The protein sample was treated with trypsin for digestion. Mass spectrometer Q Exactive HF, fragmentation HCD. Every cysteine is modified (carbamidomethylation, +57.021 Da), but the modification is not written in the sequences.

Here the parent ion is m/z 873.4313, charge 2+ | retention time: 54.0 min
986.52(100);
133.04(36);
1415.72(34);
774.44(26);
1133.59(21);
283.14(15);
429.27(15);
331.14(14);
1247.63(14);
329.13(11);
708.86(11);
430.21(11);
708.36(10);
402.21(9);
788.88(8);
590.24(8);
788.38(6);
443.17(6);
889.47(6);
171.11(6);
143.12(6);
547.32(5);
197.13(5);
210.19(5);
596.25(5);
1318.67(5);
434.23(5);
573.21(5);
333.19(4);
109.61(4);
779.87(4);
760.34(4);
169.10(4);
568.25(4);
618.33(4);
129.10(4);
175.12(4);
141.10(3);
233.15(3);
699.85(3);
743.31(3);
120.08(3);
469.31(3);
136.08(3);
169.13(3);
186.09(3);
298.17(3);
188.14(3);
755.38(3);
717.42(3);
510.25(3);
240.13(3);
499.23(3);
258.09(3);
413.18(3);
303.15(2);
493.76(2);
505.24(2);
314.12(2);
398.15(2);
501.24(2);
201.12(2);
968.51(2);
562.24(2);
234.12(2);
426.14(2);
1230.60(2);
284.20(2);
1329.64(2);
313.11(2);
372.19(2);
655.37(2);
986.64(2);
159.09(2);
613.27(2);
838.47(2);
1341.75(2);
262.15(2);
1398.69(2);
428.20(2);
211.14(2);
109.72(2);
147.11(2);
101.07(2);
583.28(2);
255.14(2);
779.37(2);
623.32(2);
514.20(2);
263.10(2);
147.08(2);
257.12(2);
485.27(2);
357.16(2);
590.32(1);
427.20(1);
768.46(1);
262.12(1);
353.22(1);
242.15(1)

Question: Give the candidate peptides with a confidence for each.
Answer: {"AVCPANFPDGGILTASR": "99%"}

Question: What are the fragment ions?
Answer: 120.08: imm F | 133.04: imm C(cam) | 141.10: internal PA-CO | 143.12: a2+ | 169.10: internal PA | 171.11: b2+ | 175.12: y1+ | 186.09: internal AN | 234.12: internal NF-CO | 258.09: internal CP | 262.12: internal NF | 262.15: y2+ | 283.14: internal PAN | 284.20: internal GIL | 303.15: a3+ | 329.13: internal CPA | 331.14: b3+ | 333.19: y3+ | 357.16: internal VCP | 428.20: b4+ | 430.21: internal PANF | 434.23: y4+ | 443.17: internal CPAN | 493.76: y10++ | 499.23: b5+ | 547.32: y5+ | 596.25: b6-NH3+ | 613.27: b6+ | 699.85: y14-NH3++ | 708.36: y14++ | 708.86: y14++ 13C | 717.42: y7+ | 743.31: b7-NH3+ | 760.34: b7+ | 774.44: y8+ | 779.37: y15-H2O++ | 788.38: y15++ | 788.88: y15++ 13C | 889.47: y9+ | 968.51: y10-H2O+ | 986.52: y10+ | 1133.59: y11+ | 1230.60: y12-NH3+ | 1247.63: y12+ | 1318.67: y13+ | 1398.69: y14-NH3+ | 1415.72: y14+

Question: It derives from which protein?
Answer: Phospholipase A-2-activating protein-like (LOC116308156, A0A6P8J418, Actinia tenebrosa), residues 18 to 34.